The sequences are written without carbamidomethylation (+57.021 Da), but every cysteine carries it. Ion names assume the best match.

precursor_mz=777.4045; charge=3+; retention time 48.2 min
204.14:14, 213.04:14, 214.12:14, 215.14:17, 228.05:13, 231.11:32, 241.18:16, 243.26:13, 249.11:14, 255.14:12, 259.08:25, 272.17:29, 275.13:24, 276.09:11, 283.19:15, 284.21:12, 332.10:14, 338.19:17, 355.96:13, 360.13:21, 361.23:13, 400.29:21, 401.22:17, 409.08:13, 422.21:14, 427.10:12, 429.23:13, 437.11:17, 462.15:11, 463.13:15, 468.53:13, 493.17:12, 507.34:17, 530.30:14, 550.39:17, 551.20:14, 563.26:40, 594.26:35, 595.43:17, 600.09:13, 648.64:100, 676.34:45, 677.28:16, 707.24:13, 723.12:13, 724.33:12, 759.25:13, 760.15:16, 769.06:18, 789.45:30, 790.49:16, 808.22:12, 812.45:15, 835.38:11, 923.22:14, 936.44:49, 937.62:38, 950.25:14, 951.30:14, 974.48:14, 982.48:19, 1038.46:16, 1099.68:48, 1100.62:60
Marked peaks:
y(2) +KK 275.13
y(3) +M[+15.9949] 422.21
y(4) +A 493.17
y(5) +T 594.26
y(6) +I 707.24
y(7) +T 808.22
y(9) +DD 1038.46
y(13)^2 760.15
b(9) 982.48
b(3)-18 338.19
a(2) 214.12
b(7) or b(14)^2 812.45
y(5) isotope 595.43
First choice: KLNLVDELGFYDDTITAM[+15.9949]KK (very strong, 99%)
PTMs: oxidation on M18; Formula: C104H168N24O34S; Theoretical neutral mass: 2329.1875 Da; Mass error: +1.8 ppm; Cleavages seen: 9 of 19; Species: Bacillus subtilis

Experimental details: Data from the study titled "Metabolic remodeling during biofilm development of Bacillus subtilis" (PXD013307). The sample under study is from Bacillus subtilis subsp. subtilis NCIB 3610 = ATCC 6051 = DSM 10. Sample details: strain: NCIB 3610; material: pellicle biofilm cells; time: 28 h. Proteolysis was carried out with trypsin. Fragmentation was carried out by HCD. Fragments were measured at unit resolution, so match them within 0.5 m/z.